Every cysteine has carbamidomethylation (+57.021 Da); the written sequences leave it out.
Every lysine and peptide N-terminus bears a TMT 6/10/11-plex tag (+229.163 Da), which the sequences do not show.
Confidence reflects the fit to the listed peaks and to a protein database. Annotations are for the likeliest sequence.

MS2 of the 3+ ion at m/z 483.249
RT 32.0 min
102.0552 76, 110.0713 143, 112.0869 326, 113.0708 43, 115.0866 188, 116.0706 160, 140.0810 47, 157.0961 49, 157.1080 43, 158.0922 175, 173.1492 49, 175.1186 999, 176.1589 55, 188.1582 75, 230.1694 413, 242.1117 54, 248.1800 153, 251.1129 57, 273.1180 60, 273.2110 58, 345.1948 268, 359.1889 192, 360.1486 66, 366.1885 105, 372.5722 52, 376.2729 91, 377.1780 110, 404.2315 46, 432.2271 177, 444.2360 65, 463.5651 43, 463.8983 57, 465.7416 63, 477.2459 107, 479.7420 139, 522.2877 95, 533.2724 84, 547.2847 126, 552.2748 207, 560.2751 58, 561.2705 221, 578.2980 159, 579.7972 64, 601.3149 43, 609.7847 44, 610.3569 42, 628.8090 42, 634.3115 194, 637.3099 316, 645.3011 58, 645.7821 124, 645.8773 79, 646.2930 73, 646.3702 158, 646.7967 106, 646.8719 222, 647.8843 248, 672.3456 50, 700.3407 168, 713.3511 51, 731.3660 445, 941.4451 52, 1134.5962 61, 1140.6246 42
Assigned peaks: y1+ = 175.1186, y3+ = 377.1780, y5+ = 547.2847, y6+ = 634.3115, y7+ = 731.3660, y7++ = 366.1885, y8++ = 444.2360, y10++ = 552.2748, b1+ = 345.1948, b2+ = 432.2271, b3+ = 561.2705, b4++ = 359.1889, b7++ = 479.7420, b9++ = 579.7972, b10++ = 637.3099, y1-H2O+ = 157.1080, y1-NH3+ = 158.0922, y2-NH3+ = 273.1180, y3-NH3+ = 360.1486, y7-H2O+ = 713.3511, b4-NH3+ = 700.3407, b7-NH3+ = 941.4451, a2+ = 404.2315, a3+ = 533.2724, precursor-H2O+++ = 477.2459, internal-PSG = 242.1117, immonium E = 102.0552, immonium R-NH3 = 112.0869, intact tag = 230.1694
Peptide candidates:
#1 DSERPSGISDR (99%)
Modifications: only the fixed ones; Molecular formula: C55[13C]4H99N18[15N]O23; Monoisotopic mass: 1446.7266 Da; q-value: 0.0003; Taxon: Bos taurus; Order taken from the database: none

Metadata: The analysed material came from Bos taurus. The study asks how the plasma proteome of dairy cows changes during the transition from late pregnancy to early lactation, and whether it differs between over-conditioned (high body condition score) and normal cows. Plasma from 5 cows per group at days -49, +7 and +21 relative to calving was measured by TMT 10plex quantitative proteomics, with a pooled internal standard in each plex. Sample details: strain: Holstein; material: blood plasma. The protease used was trypsin. MS used: Q Exactive Plus.